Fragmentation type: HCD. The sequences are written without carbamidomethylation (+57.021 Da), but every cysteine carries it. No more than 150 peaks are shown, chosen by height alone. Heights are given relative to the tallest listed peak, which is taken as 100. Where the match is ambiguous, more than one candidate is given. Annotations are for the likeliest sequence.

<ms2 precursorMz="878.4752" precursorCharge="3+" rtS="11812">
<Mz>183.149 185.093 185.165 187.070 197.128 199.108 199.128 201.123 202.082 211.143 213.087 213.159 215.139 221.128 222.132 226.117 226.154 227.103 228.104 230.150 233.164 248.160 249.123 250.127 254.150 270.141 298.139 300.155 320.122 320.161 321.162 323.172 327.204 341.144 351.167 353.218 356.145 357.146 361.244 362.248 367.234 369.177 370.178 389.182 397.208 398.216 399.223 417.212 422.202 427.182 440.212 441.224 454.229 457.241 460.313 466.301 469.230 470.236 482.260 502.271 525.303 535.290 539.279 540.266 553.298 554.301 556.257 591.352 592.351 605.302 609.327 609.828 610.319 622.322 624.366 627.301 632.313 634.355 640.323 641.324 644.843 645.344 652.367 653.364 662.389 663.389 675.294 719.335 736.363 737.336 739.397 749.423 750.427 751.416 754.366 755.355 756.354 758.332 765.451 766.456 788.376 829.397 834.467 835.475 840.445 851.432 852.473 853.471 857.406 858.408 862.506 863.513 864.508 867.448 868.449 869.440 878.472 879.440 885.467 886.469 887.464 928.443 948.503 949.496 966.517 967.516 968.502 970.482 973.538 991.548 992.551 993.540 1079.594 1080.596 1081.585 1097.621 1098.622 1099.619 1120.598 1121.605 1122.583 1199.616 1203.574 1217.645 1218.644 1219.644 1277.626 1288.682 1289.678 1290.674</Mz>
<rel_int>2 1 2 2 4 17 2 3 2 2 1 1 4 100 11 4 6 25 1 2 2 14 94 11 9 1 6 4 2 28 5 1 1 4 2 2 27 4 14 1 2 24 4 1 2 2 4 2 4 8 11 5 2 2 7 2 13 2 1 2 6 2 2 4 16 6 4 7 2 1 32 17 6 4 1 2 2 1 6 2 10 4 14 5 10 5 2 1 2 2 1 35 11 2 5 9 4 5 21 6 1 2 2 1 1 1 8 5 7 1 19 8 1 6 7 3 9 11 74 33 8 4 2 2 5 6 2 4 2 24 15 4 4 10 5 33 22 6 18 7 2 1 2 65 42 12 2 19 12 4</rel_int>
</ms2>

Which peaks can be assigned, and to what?
248.160: y2 +TK, 361.244: y3 +L, 460.313: y4 +V, 591.352: y5 +M, 662.389: y6 +A, 749.423: y7 +S, 862.506: y8 +I, 991.548: y9 +E, 1120.598: y10 +E, 1217.645: y11 +P, 609.327: y11 2+, 1288.682: y12 +A, 644.843: y12 2+, 868.449: b9, 230.150: y2-H2O, 973.538: y9-H2O, 851.432: b9-NH3, 878.472: precursor 3+, 298.139: APE internal, 320.161: TFA internal, 356.145: PEE internal, 389.182: SAMV internal, 417.212: TFAP internal, 427.182: APEE internal, 469.230: PEEI internal, 556.257: PEEIS internal, 627.301: PEEISA internal, 321.162: TFA internal isotope, 357.146: PEE internal isotope, 362.248: y3 isotope, 470.236: PEEI internal isotope, 592.351: y5 isotope, 609.828: y11 2+ isotope, 645.344: y12 2+ isotope, 663.389: y6 isotope, 750.427: y7 isotope, 863.513: y8 isotope, 992.551: y9 isotope, 1121.605: y10 isotope, 1218.644: y11 isotope, 1219.644: y11 2nd isotope, 1289.678: y12 isotope, 1290.674: y12 2nd isotope

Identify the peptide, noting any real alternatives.
IQVDIGGGQTKTFAPEEISAMVLTK [high]